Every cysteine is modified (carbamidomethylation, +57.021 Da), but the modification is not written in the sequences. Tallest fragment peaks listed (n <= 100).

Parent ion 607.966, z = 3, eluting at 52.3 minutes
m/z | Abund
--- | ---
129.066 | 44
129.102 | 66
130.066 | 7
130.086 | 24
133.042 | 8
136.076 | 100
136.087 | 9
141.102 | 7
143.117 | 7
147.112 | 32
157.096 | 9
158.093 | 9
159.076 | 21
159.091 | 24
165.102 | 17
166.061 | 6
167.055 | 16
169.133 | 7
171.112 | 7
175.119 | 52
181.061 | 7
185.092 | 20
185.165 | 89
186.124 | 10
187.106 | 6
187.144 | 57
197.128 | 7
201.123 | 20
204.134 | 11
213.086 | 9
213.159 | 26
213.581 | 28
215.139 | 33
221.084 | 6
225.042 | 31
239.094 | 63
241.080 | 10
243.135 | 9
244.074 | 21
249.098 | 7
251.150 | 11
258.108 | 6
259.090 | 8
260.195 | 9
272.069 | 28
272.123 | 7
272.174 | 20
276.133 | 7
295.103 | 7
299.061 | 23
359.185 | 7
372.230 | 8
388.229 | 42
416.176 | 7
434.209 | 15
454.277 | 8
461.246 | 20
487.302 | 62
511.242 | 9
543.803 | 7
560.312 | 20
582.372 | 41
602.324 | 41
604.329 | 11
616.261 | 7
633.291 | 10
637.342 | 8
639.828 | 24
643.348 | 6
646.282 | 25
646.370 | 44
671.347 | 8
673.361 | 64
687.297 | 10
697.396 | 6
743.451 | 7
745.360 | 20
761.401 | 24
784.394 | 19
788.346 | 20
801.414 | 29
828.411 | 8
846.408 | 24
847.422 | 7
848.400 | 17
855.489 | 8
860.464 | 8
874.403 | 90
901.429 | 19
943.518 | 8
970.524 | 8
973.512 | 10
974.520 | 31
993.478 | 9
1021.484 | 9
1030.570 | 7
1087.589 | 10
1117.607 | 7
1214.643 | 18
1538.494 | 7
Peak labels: y1 +R 175.119, y4 +GGV 388.229, y5 +V 487.302, y6 +D 602.324, y7 +A 673.361, y8 +Q 801.414, b3 +YNR 434.209, b5 +PD 646.282, b6 +V 745.360, b7 +E 874.403, b8 +F 1021.484, b8^2 511.242, y1-17 158.093, y8-17 784.394, a7 846.408, a8 993.478, internal DVG 272.123, Y immonium 136.076
Putative peptide: YNRPDVEFQADVGGVR (secure)
PTMs: none | Chemical formula: C79H120N24O26 | Bonds covered: 10 of 15 | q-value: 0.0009 | Source protein: Uncharacterized protein (DPMN_031324, A0A9D4RH80) | Taxon: Dreissena polymorpha | Residues the ladder does not order: Y1-R3, P4-D5, G13-V15

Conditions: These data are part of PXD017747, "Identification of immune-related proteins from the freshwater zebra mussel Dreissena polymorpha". Taxon: Dreissena polymorpha. Enzymatic digestion was performed using trypsin. Spectra were acquired on Q Exactive HF.